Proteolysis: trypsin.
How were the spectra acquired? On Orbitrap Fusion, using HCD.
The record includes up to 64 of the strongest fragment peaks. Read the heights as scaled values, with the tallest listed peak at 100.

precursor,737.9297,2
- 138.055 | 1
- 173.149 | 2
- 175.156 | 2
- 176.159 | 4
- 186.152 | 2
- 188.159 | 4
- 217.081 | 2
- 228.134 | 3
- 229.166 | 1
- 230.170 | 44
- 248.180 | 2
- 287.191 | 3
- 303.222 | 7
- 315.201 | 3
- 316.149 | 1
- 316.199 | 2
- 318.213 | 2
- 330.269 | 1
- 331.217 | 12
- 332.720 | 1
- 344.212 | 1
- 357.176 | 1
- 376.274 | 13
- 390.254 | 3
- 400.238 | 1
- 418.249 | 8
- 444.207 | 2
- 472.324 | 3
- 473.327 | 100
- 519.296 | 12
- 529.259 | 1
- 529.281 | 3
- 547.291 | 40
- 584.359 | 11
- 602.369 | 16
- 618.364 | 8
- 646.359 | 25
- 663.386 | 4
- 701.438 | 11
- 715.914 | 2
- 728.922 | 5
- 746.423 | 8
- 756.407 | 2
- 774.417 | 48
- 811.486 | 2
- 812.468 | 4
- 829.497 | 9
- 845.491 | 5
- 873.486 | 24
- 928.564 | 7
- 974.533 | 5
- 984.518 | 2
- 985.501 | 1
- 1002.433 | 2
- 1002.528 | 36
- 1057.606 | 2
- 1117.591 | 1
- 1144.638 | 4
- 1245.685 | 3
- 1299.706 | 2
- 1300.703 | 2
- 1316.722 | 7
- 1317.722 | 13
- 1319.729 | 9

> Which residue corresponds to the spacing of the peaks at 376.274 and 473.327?
The spacing of 97.053 matches proline (P), whose residue mass is 97.053.

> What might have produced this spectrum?
(+229.16)-TSEVQVEPK(+229.16) (0.99)

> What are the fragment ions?
217.081 [SE internal], 228.134 [VQ internal], 230.170 [intact tag], 303.222 [a1], 316.149 [SEV internal], 331.217 [b1], 357.176 [EVQ internal], 376.274 [y1], 390.254 [a2], 400.238 [b2-H2O], 418.249 [b2], 444.207 [SEVQ internal], 473.327 [y2], 519.296 [a3], 529.281 [b3-H2O], 547.291 [b3], 584.359 [y3-H2O], 602.369 [y3], 618.364 [a4], 646.359 [b4], 701.438 [y4], 728.922 [precursor-H2O²⁺], 746.423 [a5], 756.407 [b5-H2O], 774.417 [b5], 811.486 [y5-H2O], 812.468 [y5-NH3], 829.497 [y5], 845.491 [a6], 873.486 [b6], 928.564 [y6], 974.533 [a7], 984.518 [b7-H2O], 985.501 [b7-NH3], 1002.528 [b7], 1057.606 [y7], 1144.638 [y8]